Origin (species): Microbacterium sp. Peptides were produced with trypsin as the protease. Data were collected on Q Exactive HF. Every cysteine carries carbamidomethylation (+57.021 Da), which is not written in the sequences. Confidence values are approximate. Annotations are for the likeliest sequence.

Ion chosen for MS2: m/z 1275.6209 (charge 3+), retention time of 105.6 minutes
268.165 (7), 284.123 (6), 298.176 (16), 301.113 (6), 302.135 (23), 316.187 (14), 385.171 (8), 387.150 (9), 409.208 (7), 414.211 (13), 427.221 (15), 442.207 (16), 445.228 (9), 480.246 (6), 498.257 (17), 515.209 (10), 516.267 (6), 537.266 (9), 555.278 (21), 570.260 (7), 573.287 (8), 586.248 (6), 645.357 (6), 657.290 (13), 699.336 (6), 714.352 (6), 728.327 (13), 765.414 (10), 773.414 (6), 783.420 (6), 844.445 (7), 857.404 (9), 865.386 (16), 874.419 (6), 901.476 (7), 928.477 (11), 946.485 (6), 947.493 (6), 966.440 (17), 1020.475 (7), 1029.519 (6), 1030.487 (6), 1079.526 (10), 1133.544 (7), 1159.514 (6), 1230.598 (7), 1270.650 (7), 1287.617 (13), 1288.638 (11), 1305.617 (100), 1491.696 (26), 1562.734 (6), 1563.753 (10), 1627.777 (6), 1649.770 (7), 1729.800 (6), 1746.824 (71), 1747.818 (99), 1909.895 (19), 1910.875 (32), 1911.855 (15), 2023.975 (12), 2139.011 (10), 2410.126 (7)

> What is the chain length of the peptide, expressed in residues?
35 amino acid residues.

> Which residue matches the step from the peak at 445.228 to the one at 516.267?
The spacing comes out at 71.039. That corresponds to alanine (A), residue mass 71.037.

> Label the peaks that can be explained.
internal-GPL (268.165), internal-TEA-H2O (284.123), b3-H2O (298.176), internal-QGD (301.113), internal-TEA (302.135), b3 (316.187), internal-GDVD (387.150), b4-H2O (427.221), internal-PSAW (442.207), b4 (445.228), b5-H2O (498.257), b5 (516.267), b6-H2O (555.278), y4 (570.260), b6 (573.287), internal-PLYTGL (645.357), y5 (657.290), y6 (728.327), b8-H2O (765.414), b8 (783.420), y7 (865.386), b9-H2O (928.477), b9 (946.485), b9 M+1 (947.493), y8 (966.440), b10-H2O (1029.519), y9 (1079.526), b13-H2O (1270.650), y11-H2O (1287.617), y11 (1305.617), y12 (1491.696), y13 (1562.734), y14 (1649.770), y15-NH3 (1729.800), y15 (1746.824), y15 M+1 (1747.818), y16 (1909.895)

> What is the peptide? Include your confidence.
TLTEAGPLYTGLAQGDVDIYPSAWPELTHASYMEK
Confidence: 0.99
Could also be: n/a

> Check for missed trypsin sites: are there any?
There are none.

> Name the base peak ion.
The ion at m/z 1305.617 is y11, corresponding to the last 11 residues (PELTHASYMEK), charge 1+.